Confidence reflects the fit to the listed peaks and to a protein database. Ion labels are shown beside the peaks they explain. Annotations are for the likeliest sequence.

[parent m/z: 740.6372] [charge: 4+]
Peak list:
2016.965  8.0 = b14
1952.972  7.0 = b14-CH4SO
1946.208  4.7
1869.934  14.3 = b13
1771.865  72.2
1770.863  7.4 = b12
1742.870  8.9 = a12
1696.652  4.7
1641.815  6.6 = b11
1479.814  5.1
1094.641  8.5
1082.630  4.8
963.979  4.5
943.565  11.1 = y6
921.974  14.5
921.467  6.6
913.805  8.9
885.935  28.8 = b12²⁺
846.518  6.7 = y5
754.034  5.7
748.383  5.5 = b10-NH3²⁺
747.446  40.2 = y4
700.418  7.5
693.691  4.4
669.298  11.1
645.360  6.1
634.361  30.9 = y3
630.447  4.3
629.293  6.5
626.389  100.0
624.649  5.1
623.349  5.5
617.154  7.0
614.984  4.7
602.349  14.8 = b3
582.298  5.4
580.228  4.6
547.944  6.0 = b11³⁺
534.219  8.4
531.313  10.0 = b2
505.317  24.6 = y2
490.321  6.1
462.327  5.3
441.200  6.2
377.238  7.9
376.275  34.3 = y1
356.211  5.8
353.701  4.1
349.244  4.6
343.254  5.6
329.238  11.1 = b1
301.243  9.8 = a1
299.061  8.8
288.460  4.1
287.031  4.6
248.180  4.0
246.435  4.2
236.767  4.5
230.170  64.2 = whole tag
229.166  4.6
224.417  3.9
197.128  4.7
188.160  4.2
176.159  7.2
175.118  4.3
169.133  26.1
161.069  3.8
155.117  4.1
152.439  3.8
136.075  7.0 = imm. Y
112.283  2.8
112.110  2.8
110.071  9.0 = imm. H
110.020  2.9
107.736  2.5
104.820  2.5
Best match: [+229.1629]-VW[+15.9949]AHYEERPVEEVM[+15.9949]PVLEEK[+229.1629]
Chance of being right: 0.90
Formula: C128[13C]8H209N29[15N]2O40S | Theoretical neutral mass: 2958.5203 Da | Intensity explained: 43% | Cleavages seen: 12 of 19 | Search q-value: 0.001 | Protein: Staphylococcal nuclease domain-containing protein 1 (Snd1, Q78PY7) | Protein positions: 657-676 | Taxon: Mus musculus | Neutral mass: 2958.520 Da | Residues the ladder does not order: H4-E11

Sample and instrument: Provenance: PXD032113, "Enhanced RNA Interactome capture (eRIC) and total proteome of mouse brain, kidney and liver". Origin (species): Mus musculus. Ex vivo enhanced RNA interactome capture (eRIC) was used to define the RNA-bound proteomes of mouse brain, kidney and liver, comparing UV-crosslinked organ cryosections with non-crosslinked controls and with the total proteome input. Recorded for this sample: strain: C57BL/6J; genotype: wild type. Protease used: trypsin. The instrument in this experiment was Orbitrap Fusion Lumos.